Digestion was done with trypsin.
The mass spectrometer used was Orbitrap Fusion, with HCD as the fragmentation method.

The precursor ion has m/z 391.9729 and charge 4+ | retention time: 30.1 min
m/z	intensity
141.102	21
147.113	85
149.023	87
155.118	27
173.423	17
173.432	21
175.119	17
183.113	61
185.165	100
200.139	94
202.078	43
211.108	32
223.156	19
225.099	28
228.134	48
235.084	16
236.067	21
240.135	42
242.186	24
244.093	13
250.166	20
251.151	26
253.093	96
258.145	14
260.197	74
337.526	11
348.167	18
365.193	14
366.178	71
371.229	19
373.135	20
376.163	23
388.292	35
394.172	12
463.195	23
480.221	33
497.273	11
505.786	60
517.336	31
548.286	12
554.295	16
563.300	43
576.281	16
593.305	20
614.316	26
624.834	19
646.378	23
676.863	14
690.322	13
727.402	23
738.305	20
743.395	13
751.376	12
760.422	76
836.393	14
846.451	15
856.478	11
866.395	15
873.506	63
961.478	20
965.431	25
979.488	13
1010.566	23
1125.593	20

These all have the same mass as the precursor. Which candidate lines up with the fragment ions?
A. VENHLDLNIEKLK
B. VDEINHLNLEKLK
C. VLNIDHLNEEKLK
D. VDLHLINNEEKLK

Which one? C, VLNIDHLNEEKLK. Matched b and y fragment ions: 6 for A, 4 for B, 13 for C and 6 for D.

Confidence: 99%
Marked peaks:
ion	m/z
y(1)	147.113
y(2)	260.197
y(3)	388.292
y(4)	517.336
y(5)	646.378
y(6)	760.422
y(7)	873.506
y(8)	1010.566
y(8)(2+)	505.786
y(8)(3+)	337.526
y(9)	1125.593
y(9)(2+)	563.300
y(11)(2+)	676.863
y(2)-H2O	242.186
y(4)-H2O(2+)	250.166
y(6)-NH3	743.395
y(7)-NH3	856.478
y(8)-NH3(2+)	497.273
y(9)-H2O(2+)	554.295
a(2)	185.165
int. HLN	365.193
int. IDH	366.178
int. EKL	371.229
int. NEE	373.135
int. NIDH	480.221